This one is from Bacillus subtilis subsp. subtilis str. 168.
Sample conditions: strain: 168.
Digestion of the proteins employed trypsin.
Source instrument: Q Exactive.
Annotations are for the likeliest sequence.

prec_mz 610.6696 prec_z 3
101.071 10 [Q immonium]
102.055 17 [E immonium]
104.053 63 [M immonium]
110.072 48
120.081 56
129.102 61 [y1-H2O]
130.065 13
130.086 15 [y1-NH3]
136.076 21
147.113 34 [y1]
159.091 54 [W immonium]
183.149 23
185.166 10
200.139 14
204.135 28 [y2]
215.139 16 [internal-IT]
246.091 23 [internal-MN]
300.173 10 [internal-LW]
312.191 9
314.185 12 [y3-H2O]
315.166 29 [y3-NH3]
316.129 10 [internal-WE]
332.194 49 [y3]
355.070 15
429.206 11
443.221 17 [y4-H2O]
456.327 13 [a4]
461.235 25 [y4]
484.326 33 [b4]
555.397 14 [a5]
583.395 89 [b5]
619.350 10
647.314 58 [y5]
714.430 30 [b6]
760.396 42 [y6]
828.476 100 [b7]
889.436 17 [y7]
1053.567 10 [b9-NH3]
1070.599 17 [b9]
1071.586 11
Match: RITIVMNLELWEQGK, probability 0.99
PTMs: none
Chemical formula: C82H136N22O23S
Calculated mass: 1828.9869 Da
Error: +0.0 ppm
Explained intensity: 79%
Bond coverage: 11 of 14
Species: Bacillus subtilis
Stretches of unproven order: R1-I4